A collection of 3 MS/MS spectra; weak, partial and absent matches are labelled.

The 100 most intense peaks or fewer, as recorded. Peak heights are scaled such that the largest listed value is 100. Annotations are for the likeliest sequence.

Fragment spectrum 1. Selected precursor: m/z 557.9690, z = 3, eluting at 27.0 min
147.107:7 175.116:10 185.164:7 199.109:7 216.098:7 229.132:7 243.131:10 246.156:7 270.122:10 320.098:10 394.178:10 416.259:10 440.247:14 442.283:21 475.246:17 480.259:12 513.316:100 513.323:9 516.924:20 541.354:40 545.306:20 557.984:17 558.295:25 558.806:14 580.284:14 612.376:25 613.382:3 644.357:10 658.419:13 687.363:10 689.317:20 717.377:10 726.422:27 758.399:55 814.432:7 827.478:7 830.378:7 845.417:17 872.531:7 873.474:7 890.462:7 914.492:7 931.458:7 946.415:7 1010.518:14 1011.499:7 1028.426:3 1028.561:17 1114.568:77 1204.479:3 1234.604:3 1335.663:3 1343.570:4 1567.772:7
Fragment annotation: y1+ (175.12), y2+ (246.16), y4+ (416.26), y5+ (513.32), y6+ (644.36), y7+ (758.40), y8+ (845.42), b4+ (442.28), b5+ (541.35), b6+ (612.38), b7+ (726.42), b8+ (827.48), b9+ (914.49), b10+ (1028.56), y2-NH3+ (229.13), b10-H2O+ (1010.52), internal NT (216.10), b6+ M+1 (613.38)
Putative peptide: RTALVANTSNMPVAAR (very high, 99%)

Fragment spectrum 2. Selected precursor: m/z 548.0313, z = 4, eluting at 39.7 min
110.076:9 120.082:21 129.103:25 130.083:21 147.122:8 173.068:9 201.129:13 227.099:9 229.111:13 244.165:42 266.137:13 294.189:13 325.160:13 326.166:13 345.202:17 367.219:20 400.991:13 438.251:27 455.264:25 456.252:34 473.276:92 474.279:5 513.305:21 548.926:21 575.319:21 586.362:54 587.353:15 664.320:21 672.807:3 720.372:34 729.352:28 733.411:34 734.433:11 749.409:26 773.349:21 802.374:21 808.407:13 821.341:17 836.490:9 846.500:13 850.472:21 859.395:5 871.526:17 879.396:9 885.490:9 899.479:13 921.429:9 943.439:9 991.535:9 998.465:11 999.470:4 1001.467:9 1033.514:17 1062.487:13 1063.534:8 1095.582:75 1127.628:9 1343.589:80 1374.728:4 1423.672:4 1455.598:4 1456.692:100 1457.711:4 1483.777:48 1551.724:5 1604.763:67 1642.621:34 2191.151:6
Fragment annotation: y2+ (244.17), y4+ (473.28), y5+ (586.36), y6+ (733.41), y6++ (367.22), y7+ (846.50), y10+ (1127.63), y13+ (1483.78), b7+ (821.34), b9+ (1062.49), b12+ (1343.59), b13+ (1456.69), b14++ (802.37), y1-H2O+ (129.10), y1-NH3+ (130.08), y4-H2O+ (455.26), y4-NH3+ (456.25), immonium F (120.08), y4+ M+1 (474.28)
Putative peptide: LKGEMM[Oxidation]DLQHGSLFLQTPK (low, 45%) / LKGEM[Oxidation]MDLQHGSLFLQTPK (low, 45%)
These differ only in where the modification sits.

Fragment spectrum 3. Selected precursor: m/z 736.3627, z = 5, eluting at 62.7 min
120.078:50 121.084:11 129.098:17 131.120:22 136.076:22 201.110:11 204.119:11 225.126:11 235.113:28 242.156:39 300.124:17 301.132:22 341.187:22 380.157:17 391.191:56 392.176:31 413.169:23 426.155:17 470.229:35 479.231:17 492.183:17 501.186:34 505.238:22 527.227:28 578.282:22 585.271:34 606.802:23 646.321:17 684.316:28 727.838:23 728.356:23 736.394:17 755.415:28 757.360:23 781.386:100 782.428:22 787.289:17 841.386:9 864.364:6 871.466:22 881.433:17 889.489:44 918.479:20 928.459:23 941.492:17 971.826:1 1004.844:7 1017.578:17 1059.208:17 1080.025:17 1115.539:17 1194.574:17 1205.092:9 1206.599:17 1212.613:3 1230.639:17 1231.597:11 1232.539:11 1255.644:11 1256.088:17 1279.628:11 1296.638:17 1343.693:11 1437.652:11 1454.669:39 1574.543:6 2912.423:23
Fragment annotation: y3+ (341.19), y4+ (470.23), y5+ (585.27), y7+ (781.39), y7++ (391.19), y8+ (928.46), y13+ (1454.67), y13++ (727.84), y25+ (2912.42), y13-NH3+ (1437.65), b2-NH3+ (225.13), b7-NH3+ (864.36), internal PGEE (413.17), immonium F (120.08), immonium Y (136.08)
Putative peptide: LQFDYVDLYLIHYPMALKPGEENFPVDEHGK (low, 60%) / other (low, 40%)

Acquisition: Digestion of the proteins employed trypsin.